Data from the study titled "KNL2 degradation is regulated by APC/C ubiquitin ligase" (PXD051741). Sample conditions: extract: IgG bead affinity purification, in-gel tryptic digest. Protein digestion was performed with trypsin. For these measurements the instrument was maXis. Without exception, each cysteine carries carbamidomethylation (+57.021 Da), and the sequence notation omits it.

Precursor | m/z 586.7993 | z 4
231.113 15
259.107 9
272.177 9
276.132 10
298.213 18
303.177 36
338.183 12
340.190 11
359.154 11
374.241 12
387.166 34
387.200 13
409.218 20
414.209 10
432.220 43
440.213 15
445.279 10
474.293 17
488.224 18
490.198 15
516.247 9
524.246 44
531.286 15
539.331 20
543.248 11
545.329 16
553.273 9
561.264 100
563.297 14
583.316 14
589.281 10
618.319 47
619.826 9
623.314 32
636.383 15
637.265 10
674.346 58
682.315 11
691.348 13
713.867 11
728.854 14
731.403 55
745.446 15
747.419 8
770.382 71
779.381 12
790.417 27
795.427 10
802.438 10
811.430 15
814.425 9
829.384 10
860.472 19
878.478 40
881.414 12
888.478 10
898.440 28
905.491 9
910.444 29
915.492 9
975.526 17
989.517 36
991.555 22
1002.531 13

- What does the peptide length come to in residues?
  Length: 20 residues.

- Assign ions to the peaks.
  303.177	y3+ +AGR
432.220	y4+ +E
561.264	y5+ +E
674.346	y6+ +I
888.478	y8+ +TL
1002.531	y9+ +N
619.826	y11++ +HV
790.417	y14++ +PPF
490.198	b4+
637.265	b5+ +F
728.854	b12++
779.381	b13++ +T
414.209	y4-H2O+
543.248	y5-H2O+
770.382	b13-H2O++
359.154	internal TQE

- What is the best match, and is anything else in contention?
  MTQEFKPPFHVNTLIEEAGR
Match confidence: firm, 99%
Close rivals: -

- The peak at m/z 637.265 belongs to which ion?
  m/z 637.265 is assigned as b5+, that is, the first 5 residues (MTQEF), charge 1+.

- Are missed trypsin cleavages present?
  None were missed.

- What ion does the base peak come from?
  m/z 561.264 is y5+: the last 5 residues (EEAGR), charge 1+.

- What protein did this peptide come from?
  AP-4 complex subunit mu (AP4M, Q9SB50), residues 292 to 311.